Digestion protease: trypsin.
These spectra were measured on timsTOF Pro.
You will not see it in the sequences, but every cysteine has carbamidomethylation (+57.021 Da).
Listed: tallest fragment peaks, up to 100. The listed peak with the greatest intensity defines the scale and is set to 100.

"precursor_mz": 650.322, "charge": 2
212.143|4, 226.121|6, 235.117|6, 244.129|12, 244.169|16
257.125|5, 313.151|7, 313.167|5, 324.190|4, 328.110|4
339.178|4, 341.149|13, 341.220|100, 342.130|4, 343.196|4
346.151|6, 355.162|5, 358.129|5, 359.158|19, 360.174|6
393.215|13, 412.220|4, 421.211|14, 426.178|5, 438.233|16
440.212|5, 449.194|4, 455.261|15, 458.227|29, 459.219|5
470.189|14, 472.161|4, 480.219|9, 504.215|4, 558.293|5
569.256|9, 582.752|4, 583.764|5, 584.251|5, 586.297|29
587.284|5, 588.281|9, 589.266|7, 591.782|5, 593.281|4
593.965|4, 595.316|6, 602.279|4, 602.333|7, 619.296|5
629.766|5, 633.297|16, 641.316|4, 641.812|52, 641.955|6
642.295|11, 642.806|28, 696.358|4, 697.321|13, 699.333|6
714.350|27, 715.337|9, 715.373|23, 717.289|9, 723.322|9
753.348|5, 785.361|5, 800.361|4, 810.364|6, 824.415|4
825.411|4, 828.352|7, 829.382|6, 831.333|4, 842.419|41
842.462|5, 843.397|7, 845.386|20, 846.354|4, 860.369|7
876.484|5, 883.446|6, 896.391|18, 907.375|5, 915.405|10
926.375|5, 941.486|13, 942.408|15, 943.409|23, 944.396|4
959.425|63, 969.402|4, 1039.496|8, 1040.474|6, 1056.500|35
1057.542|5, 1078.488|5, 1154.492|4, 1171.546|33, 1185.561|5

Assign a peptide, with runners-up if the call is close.
- KDDVQQMNPPK: confident

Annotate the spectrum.
341.220 y3, 959.425 b8, 641.812 prec-NH3++, 842.419 y7, 1056.500 y9, 1171.546 y10, 458.227 b4, 586.297 y5, 714.350 b6, 845.386 b7, 359.158 b3, 244.169 y2, 438.233 y4-NH3, 455.261 y4, 942.408 b8-NH3, 341.149 b3-H2O, 697.321 b6-NH3, 941.486 y8, 244.129 b2, 569.256 b5-NH3, 480.219 b8++, 1039.496 y9-NH3, 828.352 b7-NH3, 226.121 b2-H2O, 257.125 int QQ, 440.212 b4-H2O, 641.316 prec-H2O++, 324.190 y3-NH3, 1154.492 y10-NH3, 342.130 b3-NH3

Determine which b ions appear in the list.
b2, b3, b4, b6, b7 and b8.

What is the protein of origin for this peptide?
Myosin heavy chain (EDS130_LOCUS12759, A0A814DMT6, Adineta ricciae), residues 218 to 228; number of other genes with the same peptide: 40.

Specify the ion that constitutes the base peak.
Assignment for m/z 341.220: y3, i.e. the last 3 residues (PPK), charge 1+.

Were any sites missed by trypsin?
Yes; the enzyme missed 1, after K1.